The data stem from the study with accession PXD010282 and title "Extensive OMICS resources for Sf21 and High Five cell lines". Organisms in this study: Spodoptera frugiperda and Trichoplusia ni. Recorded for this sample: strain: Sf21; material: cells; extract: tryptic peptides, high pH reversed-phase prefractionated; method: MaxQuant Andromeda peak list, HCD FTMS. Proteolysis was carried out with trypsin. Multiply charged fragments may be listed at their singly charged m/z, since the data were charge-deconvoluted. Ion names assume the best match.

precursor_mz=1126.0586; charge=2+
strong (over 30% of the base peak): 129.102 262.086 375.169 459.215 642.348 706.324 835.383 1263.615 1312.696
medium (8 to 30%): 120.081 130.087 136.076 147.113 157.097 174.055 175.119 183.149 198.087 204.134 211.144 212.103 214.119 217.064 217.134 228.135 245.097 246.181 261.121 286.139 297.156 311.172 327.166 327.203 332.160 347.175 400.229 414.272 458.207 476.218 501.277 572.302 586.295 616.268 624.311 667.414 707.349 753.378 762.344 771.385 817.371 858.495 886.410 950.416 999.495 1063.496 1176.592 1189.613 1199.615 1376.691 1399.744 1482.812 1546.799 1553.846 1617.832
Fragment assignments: 375.169 = b3; 262.086 = b2; 642.348 = y6-CH4SO; 129.102 = y1-H2O; 835.383 = y7; 1263.615 = y11; 1312.696 = y12-CH4SO; 1199.615 = y11-CH4SO; 999.495 = y9-CH4SO; 1482.812 = y14-CH4SO; 311.172 = b3-CH4SO; 950.416 = y8; 1546.799 = y14; 771.385 = y7-CH4SO; 476.218 = b4; 147.113 = y1; 1063.496 = y9; 1376.691 = y12; 616.268 = b6-H2O; 886.410 = y8-CH4SO; 347.175 = a3; 762.344 = b8; 817.371 = y7-H2O; 1176.592 = y10; 246.181 = y2; 1553.846 = y15-CH4SO; 130.087 = y1-NH3; 458.207 = b4-H2O; 198.087 = b2-CH4SO; 1617.832 = y15
Peptide candidates:
1) M[Oxidation]NITSAAGIISLLDEPM[Oxidation]SEVK | 99%
Molecular formula: C95H163N23O35S2
Calculated mass: 2250.1123 Da
Precursor error: -4.3 ppm
Share of listed intensity explained: 58%
Cleavages seen: 14 of 20
Protein match: 26S proteasome non-ATPase regulatory subunit 1 (LOC118267453, A0A2H1W0Q6)
Location: 1-21
Measured neutral mass: 2250.103 Da